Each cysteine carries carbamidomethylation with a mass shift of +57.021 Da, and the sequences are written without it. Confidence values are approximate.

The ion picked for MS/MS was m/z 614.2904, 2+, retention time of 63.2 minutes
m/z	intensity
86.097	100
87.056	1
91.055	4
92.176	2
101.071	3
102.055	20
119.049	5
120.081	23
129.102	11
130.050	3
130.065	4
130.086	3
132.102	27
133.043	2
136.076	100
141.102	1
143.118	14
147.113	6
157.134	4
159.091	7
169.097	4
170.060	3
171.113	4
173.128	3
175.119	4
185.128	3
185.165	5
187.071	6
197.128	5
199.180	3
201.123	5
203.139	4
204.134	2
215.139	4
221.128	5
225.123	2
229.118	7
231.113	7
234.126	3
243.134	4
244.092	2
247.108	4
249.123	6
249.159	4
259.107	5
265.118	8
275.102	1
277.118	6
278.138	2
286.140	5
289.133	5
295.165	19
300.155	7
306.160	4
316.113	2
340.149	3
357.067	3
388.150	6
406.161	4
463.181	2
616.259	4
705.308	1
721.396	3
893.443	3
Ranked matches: {"EFEIDAVEYI": "98%"}
Calculated monoisotopic mass: 1226.5707 Da; Mass error: -3.6 ppm; Explained intensity: 71%; Bonds covered: 5 of 9; Order not shown by the fragments: E1-F2, I4-A6, V7-E8
Ions assigned:
136.076,imm Y
86.097,imm L/I
132.102,y1
120.081,imm F
102.055,a1
295.165,y2
143.118,int. AV-CO
300.155,int. IDA
229.118,int. ID
277.118,b2
249.123,a2
187.071,int. DA
388.150,b3-H2O
259.107,b2-H2O
201.123,int. ID-CO
286.140,int. DAV
171.113,int. AV
406.161,b3
243.134,int. EI
215.139,int. EI-CO
616.259,b5-H2O
225.123,int. EI-H2O
705.308,b6

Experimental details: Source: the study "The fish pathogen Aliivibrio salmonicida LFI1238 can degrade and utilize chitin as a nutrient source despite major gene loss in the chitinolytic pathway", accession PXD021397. The sample derives from Aliivibrio salmonicida LFI1238. Sample conditions: strain: LFI1238; medium: minimal medium with 1% beta-chitin as sole carbon source; time: mid-exponential phase. Proteolysis: trypsin. The instrument was Q Exactive, and the fragmentation method was HCD.